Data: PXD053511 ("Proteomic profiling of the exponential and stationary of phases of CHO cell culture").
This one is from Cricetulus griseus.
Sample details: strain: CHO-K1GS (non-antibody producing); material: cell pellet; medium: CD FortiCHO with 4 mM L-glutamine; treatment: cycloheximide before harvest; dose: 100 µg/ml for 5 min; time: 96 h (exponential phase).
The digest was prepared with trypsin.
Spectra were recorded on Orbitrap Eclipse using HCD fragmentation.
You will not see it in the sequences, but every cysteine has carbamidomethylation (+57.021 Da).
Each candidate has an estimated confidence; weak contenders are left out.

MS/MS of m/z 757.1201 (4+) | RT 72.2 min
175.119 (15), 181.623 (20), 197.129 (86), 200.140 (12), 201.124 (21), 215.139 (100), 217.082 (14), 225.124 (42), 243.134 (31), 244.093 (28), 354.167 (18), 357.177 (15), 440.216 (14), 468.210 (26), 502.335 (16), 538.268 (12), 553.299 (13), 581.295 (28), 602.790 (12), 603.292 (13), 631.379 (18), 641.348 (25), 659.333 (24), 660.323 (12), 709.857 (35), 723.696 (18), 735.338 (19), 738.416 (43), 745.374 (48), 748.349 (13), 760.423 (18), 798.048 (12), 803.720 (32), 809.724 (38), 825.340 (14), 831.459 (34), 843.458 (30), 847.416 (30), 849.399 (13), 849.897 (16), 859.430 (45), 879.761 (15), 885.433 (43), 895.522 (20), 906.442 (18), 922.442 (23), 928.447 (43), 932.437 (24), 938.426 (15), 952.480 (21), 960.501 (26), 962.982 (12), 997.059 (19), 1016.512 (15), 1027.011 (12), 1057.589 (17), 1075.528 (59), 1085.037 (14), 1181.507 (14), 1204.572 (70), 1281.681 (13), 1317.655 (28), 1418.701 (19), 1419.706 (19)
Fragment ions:
m/z 502.335: y_4
m/z 631.379: y_5 +E
m/z 760.423: y_6 +E
m/z 831.459: y_7 +A
m/z 960.501: y_8 +E
m/z 1075.528: y_9 +D
m/z 538.268: y_9++
m/z 1204.572: y_10 +E
m/z 602.790: y_10++
m/z 1317.655: y_11 +L
m/z 659.333: y_11++
m/z 1418.701: y_12 +T
m/z 709.857: y_12++
m/z 745.374: y_13++ +A
m/z 859.430: y_15++ +DI
m/z 952.480: y_17++ +SV
m/z 1016.512: y_18++ +Q
m/z 1085.037: y_19++ +H
m/z 723.696: y_19+++
m/z 809.724: y_21+++ +EE
m/z 847.416: y_22+++ +I
m/z 885.433: y_23+++ +N
m/z 928.447: y_24+++ +E
m/z 243.134: b_2 +EL
m/z 225.124: b_2-H2O
m/z 354.167: b_3-H2O
m/z 468.210: b_4-H2O
m/z 581.295: b_5-H2O
m/z 215.139: a_2
m/z 244.093: EN internal
m/z 357.177: LEN internal
m/z 603.292: y_10++ isotope
m/z 1419.706: y_12 isotope
Assignment: ELENIEEHQSVDIATLEDEAEENKIK
Confidence: very strong
Modifications: none
Chemical formula: C127H205N33O52
Calculated mass: 3024.4411 Da
Precursor mass error: +3.4 ppm
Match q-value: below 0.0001